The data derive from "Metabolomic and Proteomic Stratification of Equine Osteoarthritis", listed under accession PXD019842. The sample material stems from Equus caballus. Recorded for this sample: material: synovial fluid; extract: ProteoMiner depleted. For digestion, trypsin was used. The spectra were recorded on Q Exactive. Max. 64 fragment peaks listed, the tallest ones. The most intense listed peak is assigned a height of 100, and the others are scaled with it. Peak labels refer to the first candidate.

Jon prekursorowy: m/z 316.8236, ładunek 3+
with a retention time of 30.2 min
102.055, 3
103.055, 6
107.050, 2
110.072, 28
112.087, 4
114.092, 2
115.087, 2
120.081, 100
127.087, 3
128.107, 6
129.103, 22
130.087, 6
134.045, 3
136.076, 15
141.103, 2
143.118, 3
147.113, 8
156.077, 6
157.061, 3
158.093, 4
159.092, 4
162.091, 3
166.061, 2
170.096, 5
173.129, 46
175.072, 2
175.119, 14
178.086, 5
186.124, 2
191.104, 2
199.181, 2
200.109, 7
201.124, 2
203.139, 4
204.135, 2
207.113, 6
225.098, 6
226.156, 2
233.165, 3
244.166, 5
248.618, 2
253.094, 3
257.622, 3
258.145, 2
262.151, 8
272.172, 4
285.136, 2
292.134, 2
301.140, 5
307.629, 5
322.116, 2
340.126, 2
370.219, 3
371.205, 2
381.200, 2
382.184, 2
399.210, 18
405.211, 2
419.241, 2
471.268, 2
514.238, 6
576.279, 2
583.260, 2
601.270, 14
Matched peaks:
* 110.072 = immonium H
* 112.087 = immonium R-NH3
* 120.081 = immonium F
* 158.093 = y1-NH3
* 173.129 = a2
* 175.119 = y1
* 191.104 = y3-H2O^2
* 200.109 = y3^2
* 201.124 = b2
* 225.098 = int HS
* 248.618 = y4-H2O^2
* 253.094 = int DH
* 257.622 = y4^2
* 262.151 = y2
* 292.134 = y5-H2O^2
* 301.140 = y5^2
* 322.116 = int SDH-H2O
* 340.126 = int SDH
* 381.200 = y3-H2O
* 382.184 = y3-NH3
* 399.210 = y3
* 514.238 = y4
* 583.260 = y5-H2O
* 601.270 = y5
Peptide candidates:
1. SLFSDHSR [0.99]
Monoisotopic mass: 947.4461 Da | Error: +3.0 ppm | Share of listed intensity explained: 63% | From protein: Histamine N-methyltransferase (HNMT, F7ATK9) | Order not shown by the fragments: S1-L2